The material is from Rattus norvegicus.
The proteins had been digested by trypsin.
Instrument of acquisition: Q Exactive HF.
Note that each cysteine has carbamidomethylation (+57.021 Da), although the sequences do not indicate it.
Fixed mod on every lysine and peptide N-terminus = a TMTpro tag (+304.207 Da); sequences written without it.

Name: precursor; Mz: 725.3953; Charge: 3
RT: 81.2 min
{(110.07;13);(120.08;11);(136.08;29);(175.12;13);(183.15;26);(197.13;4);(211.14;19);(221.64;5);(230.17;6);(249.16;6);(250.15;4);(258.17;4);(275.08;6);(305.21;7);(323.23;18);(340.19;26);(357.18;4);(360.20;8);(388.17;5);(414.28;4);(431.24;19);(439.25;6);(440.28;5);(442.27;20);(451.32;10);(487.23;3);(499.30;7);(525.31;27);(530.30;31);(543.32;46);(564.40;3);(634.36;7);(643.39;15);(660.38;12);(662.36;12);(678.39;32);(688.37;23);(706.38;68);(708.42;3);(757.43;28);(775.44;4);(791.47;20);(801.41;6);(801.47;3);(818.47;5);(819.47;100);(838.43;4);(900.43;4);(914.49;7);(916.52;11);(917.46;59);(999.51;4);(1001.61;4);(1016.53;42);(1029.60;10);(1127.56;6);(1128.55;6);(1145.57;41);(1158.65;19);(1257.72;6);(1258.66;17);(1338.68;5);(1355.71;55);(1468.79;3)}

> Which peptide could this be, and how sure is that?
HTYLPLEVCNIVAGQR
ID confidence: near certain

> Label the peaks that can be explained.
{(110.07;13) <imm H>;(120.08;11) <unknown>;(136.08;29) <imm Y>;(175.12;13) <y1>;(183.15;26) <LP-CO internal>;(197.13;4) <unknown>;(211.14;19) <LP internal>;(221.64;5) <b1(2+)>;(230.17;6) <unknown>;(249.16;6) <unknown>;(250.15;4) <unknown>;(258.17;4) <unknown>;(275.08;6) <CN internal>;(305.21;7) <intact tag>;(323.23;18) <unknown>;(340.19;26) <PLE internal>;(357.18;4) <unknown>;(360.20;8) <y3>;(388.17;5) <CNI internal>;(414.28;4) <a1>;(431.24;19) <y4>;(439.25;6) <PLEV internal>;(440.28;5) <unknown>;(442.27;20) <b1>;(451.32;10) <unknown>;(487.23;3) <VCNI internal>;(499.30;7) <unknown>;(525.31;27) <b2-H2O>;(530.30;31) <y5>;(543.32;46) <b2>;(564.40;3) <unknown>;(634.36;7) <unknown>;(643.39;15) <y6>;(660.38;12) <unknown>;(662.36;12) <unknown>;(678.39;32) <a3>;(688.37;23) <b3-H2O>;(706.38;68) <b3>;(708.42;3) <unknown>;(757.43;28) <y7>;(775.44;4) <unknown>;(791.47;20) <a4>;(801.41;6) <unknown>;(801.47;3) <unknown>;(818.47;5) <unknown>;(819.47;100) <b4>;(838.43;4) <unknown>;(900.43;4) <y8-NH3>;(914.49;7) <unknown>;(916.52;11) <b5>;(917.46;59) <y8>;(999.51;4) <y9-NH3>;(1001.61;4) <a6>;(1016.53;42) <y9>;(1029.60;10) <b6>;(1127.56;6) <y10-H2O>;(1128.55;6) <y10-NH3>;(1145.57;41) <y10>;(1158.65;19) <b7>;(1257.72;6) <b8>;(1258.66;17) <y11>;(1338.68;5) <y12-NH3>;(1355.71;55) <y12>;(1468.79;3) <y13>}

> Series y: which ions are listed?
y1, y3, y4, y5, y6, y7, y8, y9, y10, y11, y12 and y13.